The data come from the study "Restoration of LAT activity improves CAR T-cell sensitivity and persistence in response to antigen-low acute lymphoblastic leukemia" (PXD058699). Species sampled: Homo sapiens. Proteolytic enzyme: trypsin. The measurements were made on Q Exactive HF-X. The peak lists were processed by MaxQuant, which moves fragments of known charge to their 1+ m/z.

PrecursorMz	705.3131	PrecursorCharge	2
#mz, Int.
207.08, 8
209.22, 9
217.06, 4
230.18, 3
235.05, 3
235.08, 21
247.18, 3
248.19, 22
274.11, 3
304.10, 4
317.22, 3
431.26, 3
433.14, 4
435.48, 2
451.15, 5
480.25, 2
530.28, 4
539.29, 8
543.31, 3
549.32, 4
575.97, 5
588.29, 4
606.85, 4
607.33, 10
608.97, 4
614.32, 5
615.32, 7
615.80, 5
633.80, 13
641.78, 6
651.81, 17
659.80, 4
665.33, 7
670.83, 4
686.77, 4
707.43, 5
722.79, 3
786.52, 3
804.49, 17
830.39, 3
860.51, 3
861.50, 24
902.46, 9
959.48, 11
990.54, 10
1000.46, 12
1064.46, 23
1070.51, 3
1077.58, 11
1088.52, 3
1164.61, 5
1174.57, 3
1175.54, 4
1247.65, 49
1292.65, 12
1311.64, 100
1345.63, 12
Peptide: M(+15.99)SSEGPPR(+6.02)MS(+79.97)PK(+4.03), probability 0.99
Molecular formula: C47[13C]6H87[2H]4N16O22PS2
Matched intensity: 39%
From protein: Ataxin-2 (ATXN2, Q99700)
Species: Homo sapiens
Measured neutral mass: 1408.612 Da
What each peak is: 207.08 a2 | 217.06 b2-H2O | 230.18 y2-H2O | 235.08 b2 | 248.19 y2 | 274.11 internal-SEG | 304.10 b3-H2O | 317.22 y3-H3PO4 | 431.26 y8-H3PO4++ | 433.14 b4-H2O | 451.15 b4 | 480.25 y8++ | 539.29 y10-H3PO4++ | 707.43 y6-H3PO4 | 804.49 y7-H3PO4 | 861.50 y8-H3PO4 | 902.46 y7 | 959.48 y8 | 990.54 y9-H3PO4 | 1064.46 b10-H3PO4 | 1070.51 y9-H2O | 1077.58 y10-H3PO4 | 1088.52 y9 | 1164.61 y11-H3PO4